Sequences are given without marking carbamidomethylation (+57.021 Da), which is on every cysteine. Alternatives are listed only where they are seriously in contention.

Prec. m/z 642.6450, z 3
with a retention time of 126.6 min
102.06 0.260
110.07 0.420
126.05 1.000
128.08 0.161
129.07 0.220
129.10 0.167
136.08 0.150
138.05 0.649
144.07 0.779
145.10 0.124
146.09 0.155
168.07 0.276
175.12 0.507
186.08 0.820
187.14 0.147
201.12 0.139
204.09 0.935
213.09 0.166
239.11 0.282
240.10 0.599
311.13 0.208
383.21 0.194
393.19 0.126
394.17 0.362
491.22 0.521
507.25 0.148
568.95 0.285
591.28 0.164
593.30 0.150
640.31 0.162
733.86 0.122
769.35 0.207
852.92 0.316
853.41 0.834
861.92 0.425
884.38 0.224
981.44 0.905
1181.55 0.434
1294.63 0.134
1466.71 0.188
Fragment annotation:
| m/z | ion |
|---|---|
| 102.06 | E immonium |
| 110.07 | H immonium |
| 138.05 | oxonium HexNAc fragment |
| 144.07 | oxonium HexNAc fragment |
| 168.07 | oxonium HexNAc-2H2O |
| 175.12 | y1 |
| 186.08 | oxonium HexNAc-H2O |
| 201.12 | int IS |
| 204.09 | oxonium HexNAc |
| 213.09 | int PD |
| 239.11 | b2-H2O |
| 240.10 | b2-NH3 |
| 311.13 | b3-NH3 |
| 383.21 | y3 |
| 491.22 | y8++ |
| 591.28 | y10++ |
| 640.31 | y5 |
| 733.86 | y13++ |
| 769.35 | y6 |
| 861.92 | Y0++ |
| 884.38 | y7 |
| 981.44 | y8 |
| 1181.55 | y10 |
| 1294.63 | y11 |
| 1466.71 | y13 |
Suggested sequence: QQATISLPDEQEAHR and O-linked sugar of composition HexNAc1 (+203.079 Da), position not fixed by the fragments
ID confidence: 0.90
Alternative assignments: none found

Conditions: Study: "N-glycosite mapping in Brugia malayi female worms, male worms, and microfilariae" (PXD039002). In terms of species, the sample is from Brugia malayi. Experimental condition: material: whole worms; time: adult male; treatment: PNGase F deglycosylation in 18O water; extract: total tryptic peptides (no enrichment). The sample was digested using trypsin. Instrument = Q Exactive.